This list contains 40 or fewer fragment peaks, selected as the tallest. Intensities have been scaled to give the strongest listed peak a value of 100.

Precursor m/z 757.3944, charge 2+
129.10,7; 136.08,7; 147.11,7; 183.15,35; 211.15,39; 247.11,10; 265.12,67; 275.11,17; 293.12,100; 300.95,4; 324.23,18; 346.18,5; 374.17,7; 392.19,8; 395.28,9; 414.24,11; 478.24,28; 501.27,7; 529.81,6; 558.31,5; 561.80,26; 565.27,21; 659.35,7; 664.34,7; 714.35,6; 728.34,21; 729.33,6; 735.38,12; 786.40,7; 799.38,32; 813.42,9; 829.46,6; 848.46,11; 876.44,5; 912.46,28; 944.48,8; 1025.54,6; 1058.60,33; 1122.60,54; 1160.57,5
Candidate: EYVPLLAYSPSM[+15.9949]K
Conf.: very high, 99%
Next best: nothing close
PTMs: oxidation on M12
Molecular formula: C70H108N14O21S
Calculated mass: 1512.7534 Da
Error: +13.8 ppm
Cleavages seen: 9 of 12
Protein match: Phosphopentomutase (deoB, A0AAW9JTJ2)
Location: 338-350
Observed mass: 1512.774 Da
Order taken from the database: E1-Y2, P10-M12
Interpreted peaks: b2 293.12, a2 265.12, y10 1122.60, int(PL) 211.15, int(PL-CO) 183.15, y10-CH4SO 1058.60, y7 799.38, y8 912.46, y4 478.24, y10++ 561.80, y6 728.34, y5 565.27, int(PLL) 324.23, b2-H2O 275.11, y7-CH4SO 735.38, y4-CH4SO 414.24, y8-CH4SO 848.46, b3 392.19, y1-H2O 129.10, imm(Y) 136.08, y1 147.11, y6-CH4SO 664.34, b3-H2O 374.17, y5-CH4SO 501.27, y9 1025.54, y10-CH4SO++ 529.81

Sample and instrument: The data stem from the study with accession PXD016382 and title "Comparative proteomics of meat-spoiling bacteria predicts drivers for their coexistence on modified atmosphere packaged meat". Sample conditions: material: bacterial cells; medium: meat simulation medium; time: exponential growth phase. The digest was prepared with trypsin. Setup: Q Exactive HF-X, HCD.